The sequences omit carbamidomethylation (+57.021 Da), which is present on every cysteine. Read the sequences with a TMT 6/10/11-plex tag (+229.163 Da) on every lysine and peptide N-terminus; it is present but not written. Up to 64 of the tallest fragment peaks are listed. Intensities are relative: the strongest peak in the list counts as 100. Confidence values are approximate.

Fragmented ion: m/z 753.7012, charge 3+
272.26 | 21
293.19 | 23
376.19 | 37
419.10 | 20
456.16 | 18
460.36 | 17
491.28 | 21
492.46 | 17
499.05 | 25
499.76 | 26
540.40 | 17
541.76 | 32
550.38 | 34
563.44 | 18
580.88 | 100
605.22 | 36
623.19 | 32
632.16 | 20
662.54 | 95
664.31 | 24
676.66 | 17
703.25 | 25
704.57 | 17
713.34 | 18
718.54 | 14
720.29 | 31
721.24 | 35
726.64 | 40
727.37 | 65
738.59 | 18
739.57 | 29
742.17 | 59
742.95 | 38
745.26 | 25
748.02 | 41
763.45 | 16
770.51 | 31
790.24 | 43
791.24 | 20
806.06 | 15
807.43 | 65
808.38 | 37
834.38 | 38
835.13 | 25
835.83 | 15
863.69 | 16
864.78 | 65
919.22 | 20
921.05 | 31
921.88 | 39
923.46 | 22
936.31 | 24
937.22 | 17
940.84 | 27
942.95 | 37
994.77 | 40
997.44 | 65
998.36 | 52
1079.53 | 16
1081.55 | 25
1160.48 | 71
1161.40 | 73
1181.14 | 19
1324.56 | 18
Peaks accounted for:
- y1 +K, 376.19
- y2 +D, 491.28
- y3 +N, 605.22
- y4 +D, 720.29
- y5 +S, 807.43
- y6 +E, 936.31
- y7 2+ +Y, 550.38
- y8 2+ +Y, 632.16
- y9 2+ +Y, 713.34
- b4, 721.24
- b5 +L, 834.38
- b6 +Y, 997.44
- b7 +Y, 1160.48
- b7 2+, 580.88
- b8 2+ +Y, 662.54
- b9 2+ +E, 726.64
- b10 2+ +S, 770.51
- b4-H2O or y4-NH3, 703.25
- y5 13C, 808.38
- y6 13C, 937.22
- b6 13C, 998.36
Match: ETFNLYYYESDNDK
Match probability: 99%
PTMs: only the fixed ones
Molecular formula: C97[13C]8H149N19[15N]2O34
Calculated monoisotopic mass: 2258.0785 Da
Intensity explained: 43%
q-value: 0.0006
Measured neutral mass: 2258.082 Da

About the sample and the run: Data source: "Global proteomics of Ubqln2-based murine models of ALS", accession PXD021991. The study covers Homo sapiens and Mus musculus. Conditions of this sample: material: hippocampus; tmt channels: Ubqln2 knockout and wild type littermates mixed; method: TMT10-plex SPS-MS3, Orbitrap Fusion; fraction: 2. Protein cleavage by trypsin. Note that fragmentation was by CID. Expect fragment mass errors of up to 0.5 m/z.